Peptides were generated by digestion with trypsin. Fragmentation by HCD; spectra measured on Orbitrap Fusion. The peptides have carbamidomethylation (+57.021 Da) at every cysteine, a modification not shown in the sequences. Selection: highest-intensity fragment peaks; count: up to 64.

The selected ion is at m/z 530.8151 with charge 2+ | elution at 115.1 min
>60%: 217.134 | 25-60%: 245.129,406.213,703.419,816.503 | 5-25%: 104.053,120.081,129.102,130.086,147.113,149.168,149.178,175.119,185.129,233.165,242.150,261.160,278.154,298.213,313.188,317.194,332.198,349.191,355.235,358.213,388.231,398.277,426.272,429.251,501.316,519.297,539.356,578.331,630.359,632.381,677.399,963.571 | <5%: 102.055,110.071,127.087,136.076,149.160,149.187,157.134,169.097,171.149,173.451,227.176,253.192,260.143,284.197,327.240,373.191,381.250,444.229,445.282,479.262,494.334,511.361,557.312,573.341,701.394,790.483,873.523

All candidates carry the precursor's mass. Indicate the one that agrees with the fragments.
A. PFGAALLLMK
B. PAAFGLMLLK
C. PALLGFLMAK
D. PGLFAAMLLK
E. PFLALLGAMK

Result: E, PFLALLGAMK. Counting the matched b and y ions gives 8 for A, 5 for B, 4 for C, 3 for D and 12 for E.

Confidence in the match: almost certain, 99%
Fragment annotation: 147.113 (y1), 278.154 (y2), 349.191 (y3), 406.213 (y4), 519.297 (y5), 632.381 (y6), 703.419 (y7), 816.503 (y8), 963.571 (y9), 245.129 (b2), 358.213 (b3), 429.251 (b4), 129.102 (y1-H2O), 130.086 (y1-NH3), 260.143 (y2-H2O), 217.134 (a2), 157.134 (internal LA-CO), 185.129 (internal LA), 227.176 (internal LL), 233.165 (internal FL-CO), 242.150 (internal LGA), 261.160 (internal FL), 284.197 (internal LLG), 298.213 (internal LAL), 332.198 (internal FLA), 355.235 (internal ALLG), 373.191 (internal LGAM), 445.282 (internal FLAL), 104.053 (imm M), 120.081 (imm F)